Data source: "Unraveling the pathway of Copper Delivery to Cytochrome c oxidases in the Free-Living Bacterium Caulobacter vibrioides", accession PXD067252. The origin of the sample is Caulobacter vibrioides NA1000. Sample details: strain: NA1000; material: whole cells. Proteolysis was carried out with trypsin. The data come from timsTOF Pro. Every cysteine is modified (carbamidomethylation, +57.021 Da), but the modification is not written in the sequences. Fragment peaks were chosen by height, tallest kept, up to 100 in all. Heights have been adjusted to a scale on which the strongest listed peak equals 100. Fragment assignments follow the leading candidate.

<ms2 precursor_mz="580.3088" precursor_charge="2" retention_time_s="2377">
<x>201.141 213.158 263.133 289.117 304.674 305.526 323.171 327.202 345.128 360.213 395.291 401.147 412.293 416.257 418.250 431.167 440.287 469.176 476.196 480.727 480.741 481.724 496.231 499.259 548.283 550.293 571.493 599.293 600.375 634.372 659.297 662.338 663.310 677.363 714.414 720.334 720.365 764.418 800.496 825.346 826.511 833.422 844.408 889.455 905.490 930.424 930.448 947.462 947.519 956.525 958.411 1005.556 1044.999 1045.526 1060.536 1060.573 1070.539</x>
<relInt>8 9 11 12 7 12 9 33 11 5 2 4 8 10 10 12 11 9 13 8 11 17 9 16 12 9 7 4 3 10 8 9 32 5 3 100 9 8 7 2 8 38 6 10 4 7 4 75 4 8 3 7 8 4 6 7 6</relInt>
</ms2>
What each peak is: 548.283 [y4]; 663.310 [y5]; 720.334 [y6]; 833.422 [y7]; 947.462 [y8]; 1060.536 [y9]; 213.158 [b2]; 327.202 [b3]; 440.287 [b4]; 930.424 [y8-NH3]; 412.293 [a4]
Assignment: VINIGDMLER
Estimated probability: 99%
PTMs: none; Molecular formula: C49H86N14O16S; Monoisotopic mass: 1158.6067 Da; Precursor mass error: -3.1 ppm; Backbone bonds with an ion: 6 of 9; Taxon: Caulobacter vibrioides; Specificity: one end was not made by the enzyme